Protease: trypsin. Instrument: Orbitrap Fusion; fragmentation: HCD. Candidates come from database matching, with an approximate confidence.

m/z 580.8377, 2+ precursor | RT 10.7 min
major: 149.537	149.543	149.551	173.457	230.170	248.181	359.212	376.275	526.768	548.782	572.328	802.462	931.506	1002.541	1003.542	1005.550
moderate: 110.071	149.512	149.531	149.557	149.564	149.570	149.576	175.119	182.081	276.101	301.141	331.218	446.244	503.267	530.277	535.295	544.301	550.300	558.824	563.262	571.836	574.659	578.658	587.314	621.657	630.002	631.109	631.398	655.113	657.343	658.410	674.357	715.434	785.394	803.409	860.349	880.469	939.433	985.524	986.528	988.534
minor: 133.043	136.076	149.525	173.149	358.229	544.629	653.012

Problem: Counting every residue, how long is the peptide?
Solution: Number of residues: 7.

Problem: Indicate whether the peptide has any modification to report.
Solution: Yes. Present: a TMT 6/10/11-plex tag on the N-terminus and a TMT 6/10/11-plex tag on K7.

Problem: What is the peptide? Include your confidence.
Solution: [TMT6plex]-ESGPGQK[TMT6plex] (prob. 98%)

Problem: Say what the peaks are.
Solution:
mz,ion
230.170,tag ion
331.218,a1
359.212,b1
376.275,y1
446.244,b2
503.267,b3
571.836,precursor-H2O^2
572.328,precursor-NH3^2
657.343,b5
658.410,y4
715.434,y5
785.394,b6
802.462,y6